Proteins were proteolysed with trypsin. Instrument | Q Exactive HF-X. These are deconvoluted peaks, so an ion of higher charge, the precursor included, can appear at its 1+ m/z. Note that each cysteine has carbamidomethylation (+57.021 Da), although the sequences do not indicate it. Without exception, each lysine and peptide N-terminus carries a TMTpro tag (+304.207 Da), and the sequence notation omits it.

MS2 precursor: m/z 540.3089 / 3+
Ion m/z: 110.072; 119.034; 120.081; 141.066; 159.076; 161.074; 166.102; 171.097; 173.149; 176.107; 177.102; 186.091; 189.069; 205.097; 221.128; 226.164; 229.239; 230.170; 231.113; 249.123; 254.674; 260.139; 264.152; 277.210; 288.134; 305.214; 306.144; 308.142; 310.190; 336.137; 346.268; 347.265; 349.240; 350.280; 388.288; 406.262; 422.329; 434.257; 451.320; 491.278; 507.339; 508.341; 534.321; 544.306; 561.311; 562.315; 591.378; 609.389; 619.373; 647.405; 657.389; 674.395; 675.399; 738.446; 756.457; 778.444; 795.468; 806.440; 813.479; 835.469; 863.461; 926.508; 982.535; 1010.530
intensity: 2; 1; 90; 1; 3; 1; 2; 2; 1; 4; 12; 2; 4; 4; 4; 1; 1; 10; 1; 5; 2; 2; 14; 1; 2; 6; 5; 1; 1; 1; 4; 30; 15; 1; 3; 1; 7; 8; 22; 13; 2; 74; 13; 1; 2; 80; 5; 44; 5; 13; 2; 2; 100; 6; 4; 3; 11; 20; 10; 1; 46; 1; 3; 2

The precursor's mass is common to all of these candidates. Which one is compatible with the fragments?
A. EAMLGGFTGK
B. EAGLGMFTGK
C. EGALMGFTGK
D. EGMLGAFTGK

The answer is EGALMGFTGK, option C.

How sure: 99%
Assignments: immonium F = 120.08, internal TG-H2O = 141.07, internal TG = 159.08, internal MG-CO = 161.07, internal GF-CO = 177.10, internal MG = 189.07, internal GF = 205.10, internal FT-CO = 221.13, y1 2+ = 226.16, internal FT-H2O = 231.11, internal FT = 249.12, y2 2+ = 254.67, internal GFT-H2O = 288.13, cleaved tag = 305.21, internal GFT = 306.14, internal MGF = 336.14, a1 = 406.26, b1 = 434.26, y1 = 451.32, b2 = 491.28, y2 = 508.34, a3 = 534.32, b3-H2O = 544.31, b3 = 562.32, y3-H2O = 591.38, y3 = 609.39, a4 = 647.41, b4-H2O = 657.39, b4 = 675.40, y4-H2O = 738.45, y4 = 756.46, a5 = 778.44, y5-H2O = 795.47, b5 = 806.44, y5 = 813.48, a6 = 835.47, b6 = 863.46, y6-H2O = 926.51, a7 = 982.54, b7 = 1010.53